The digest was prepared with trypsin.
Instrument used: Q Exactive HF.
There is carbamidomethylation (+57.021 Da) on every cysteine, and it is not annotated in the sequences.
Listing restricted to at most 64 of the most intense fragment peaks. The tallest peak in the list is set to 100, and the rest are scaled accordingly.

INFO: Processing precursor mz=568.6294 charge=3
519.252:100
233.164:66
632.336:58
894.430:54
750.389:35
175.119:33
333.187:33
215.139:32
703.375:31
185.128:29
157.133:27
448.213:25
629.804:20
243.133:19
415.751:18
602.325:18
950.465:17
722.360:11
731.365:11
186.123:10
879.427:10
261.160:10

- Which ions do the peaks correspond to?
  519.252 = y5 | 233.164 = a2 | 632.336 = y6 | 175.119 = y1 | 333.187 = y3 | 703.375 = y7 | 185.128 = int. AI | 157.133 = int. AI-28 | 448.213 = y4 | 629.804 = y12^2+ | 722.360 = y14^2+ | 186.123 = int. GK | 261.160 = b2

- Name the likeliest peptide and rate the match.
  1. FLGKPNTDQAIADSAR: confident, 99%

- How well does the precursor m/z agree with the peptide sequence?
  Theory gives m/z 568.6286; the error is then +1.5 ppm.

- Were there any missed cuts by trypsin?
  No missed sites.

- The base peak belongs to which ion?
  mz=519.252; ion=y5; description=the last 5 residues (ADSAR), charge 1+

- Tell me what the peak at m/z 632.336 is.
  Peak m/z 632.336 -> y6: the last 6 residues (IADSAR), charge 1+.